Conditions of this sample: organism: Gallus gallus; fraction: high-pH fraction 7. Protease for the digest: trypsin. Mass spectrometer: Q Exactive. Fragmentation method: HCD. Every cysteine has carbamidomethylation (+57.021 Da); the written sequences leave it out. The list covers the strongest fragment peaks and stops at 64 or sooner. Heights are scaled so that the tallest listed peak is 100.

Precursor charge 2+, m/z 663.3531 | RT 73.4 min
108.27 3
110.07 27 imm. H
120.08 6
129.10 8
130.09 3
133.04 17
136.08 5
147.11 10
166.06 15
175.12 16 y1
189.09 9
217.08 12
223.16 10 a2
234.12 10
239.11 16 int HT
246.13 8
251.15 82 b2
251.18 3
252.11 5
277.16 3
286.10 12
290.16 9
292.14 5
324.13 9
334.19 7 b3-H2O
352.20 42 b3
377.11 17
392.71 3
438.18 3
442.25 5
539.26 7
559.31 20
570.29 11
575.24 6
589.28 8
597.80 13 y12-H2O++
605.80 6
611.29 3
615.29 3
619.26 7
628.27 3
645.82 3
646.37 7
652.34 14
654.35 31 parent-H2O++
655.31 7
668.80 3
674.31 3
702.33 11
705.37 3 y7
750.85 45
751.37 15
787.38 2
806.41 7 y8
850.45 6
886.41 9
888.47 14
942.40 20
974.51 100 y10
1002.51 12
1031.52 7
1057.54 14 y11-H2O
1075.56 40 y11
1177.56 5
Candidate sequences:
1. LHTPATAAVSAMR - 90%
Explained intensity: 48%
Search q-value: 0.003
Protein match: Adducin 2 (ADD2, A0A8V0ZA30)
Taxon: Gallus gallus
Stretches of unproven order: L1-H2, P4-A5, A7-M12